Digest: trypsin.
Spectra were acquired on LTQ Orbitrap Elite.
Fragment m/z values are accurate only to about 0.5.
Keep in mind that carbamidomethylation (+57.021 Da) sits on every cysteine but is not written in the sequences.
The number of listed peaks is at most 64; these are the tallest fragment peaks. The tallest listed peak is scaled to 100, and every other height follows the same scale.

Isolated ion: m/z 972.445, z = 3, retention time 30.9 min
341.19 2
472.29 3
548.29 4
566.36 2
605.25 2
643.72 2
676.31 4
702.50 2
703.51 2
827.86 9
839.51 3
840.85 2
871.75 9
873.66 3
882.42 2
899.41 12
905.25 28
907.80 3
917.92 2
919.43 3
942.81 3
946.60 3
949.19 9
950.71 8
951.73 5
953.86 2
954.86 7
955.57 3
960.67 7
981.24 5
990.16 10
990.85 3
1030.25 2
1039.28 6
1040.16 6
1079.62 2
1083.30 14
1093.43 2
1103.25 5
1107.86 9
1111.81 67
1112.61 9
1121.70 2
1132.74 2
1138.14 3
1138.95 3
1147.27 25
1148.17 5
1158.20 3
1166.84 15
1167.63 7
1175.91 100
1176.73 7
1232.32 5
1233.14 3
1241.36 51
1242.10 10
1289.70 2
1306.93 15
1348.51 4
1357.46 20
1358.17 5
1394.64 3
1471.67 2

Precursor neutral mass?
The value is 2914.313 Da, the product of (m/z − 1.00728) and 3.

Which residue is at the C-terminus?
K, lysine.

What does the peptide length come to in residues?
27 residues.

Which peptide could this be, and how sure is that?
1. AMTMMGAGSVSEEELRNPANHPFSHSK: 99%

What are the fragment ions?
- 702.50: y6+
- 839.51: y7+
- 1121.70: y10+
- 990.16: y17++
- 1083.30: y19++
- 1111.81: y20++
- 1175.91: y22++
- 1241.36: y23++
- 827.86: y23+++
- 1306.93: y24++
- 871.75: y24+++
- 1357.46: y25++
- 905.25: y25+++
- 949.19: y26+++
- 566.36: b5+
- 840.85: b16++
- 1107.86: b21++
- 1166.84: y22-H2O++
- 548.29: b5-H2O+
- 676.31: b7-H2O+
- 919.43: b10-H2O+
- 899.41: y25-H2O+++ or y25-NH3+++
- 1147.27: y21++ or b22-H2O++

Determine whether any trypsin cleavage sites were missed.
Uncut after R16; total 1.

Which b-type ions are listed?
b5, b16 and b21.

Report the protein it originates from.
J domain-containing protein (Tb11.01.2720, Q383I4), residues 140 to 166.

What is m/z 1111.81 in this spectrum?
The ion at m/z 1111.81 is y20++, corresponding to the last 20 residues (GSVSEEELRNPANHPFSHSK), charge 2+.